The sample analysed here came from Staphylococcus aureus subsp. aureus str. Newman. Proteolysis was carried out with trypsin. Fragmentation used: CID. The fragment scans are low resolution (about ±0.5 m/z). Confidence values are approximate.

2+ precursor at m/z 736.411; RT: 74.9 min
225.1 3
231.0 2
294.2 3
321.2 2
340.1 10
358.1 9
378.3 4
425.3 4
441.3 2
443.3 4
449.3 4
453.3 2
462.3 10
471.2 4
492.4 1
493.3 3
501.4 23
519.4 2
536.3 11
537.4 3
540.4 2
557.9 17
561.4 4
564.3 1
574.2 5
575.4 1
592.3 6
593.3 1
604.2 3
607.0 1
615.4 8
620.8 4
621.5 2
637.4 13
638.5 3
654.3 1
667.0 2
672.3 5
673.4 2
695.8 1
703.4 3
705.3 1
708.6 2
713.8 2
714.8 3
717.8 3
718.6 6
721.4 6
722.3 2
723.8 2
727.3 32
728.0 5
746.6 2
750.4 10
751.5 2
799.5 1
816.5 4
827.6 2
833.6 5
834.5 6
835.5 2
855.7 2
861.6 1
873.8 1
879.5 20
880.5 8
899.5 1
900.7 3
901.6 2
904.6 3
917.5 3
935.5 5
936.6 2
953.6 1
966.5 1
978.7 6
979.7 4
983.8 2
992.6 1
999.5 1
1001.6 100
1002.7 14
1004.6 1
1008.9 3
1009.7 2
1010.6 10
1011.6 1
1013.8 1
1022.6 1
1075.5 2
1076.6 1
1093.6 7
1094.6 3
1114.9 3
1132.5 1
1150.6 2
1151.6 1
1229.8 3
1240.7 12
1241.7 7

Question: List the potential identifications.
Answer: EIDIPASK[Carbamidomethyl]VPAFK 0.90

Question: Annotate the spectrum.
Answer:
b2-H2O+	225.1
y2+	294.2
b3-H2O+	340.1
b3+	358.1
a4+	443.3
y4+	462.3
b4+	471.2
y9++	501.4
y10++	557.9
y5+	561.4
b6-H2O+	621.5
p-H2O++	727.3
y7-NH3+	816.5
y7+	833.6
y8+	904.6
y9+	1001.6
y9+ isotope	1002.7
b9+	1010.6
b9+ isotope	1011.6
y11+	1229.8

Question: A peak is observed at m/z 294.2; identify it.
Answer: Assignment for m/z 294.2: y2+, i.e. the last 2 residues (FK), charge 1+.

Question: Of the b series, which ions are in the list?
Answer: b3, b4 and b9.

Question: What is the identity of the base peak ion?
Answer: m/z 1001.6 corresponds to y9+, i.e. the last 9 residues (PASKVPAFK), charge 1+.

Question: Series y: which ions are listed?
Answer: y2, y4, y5, y7, y8, y9, y10 and y11.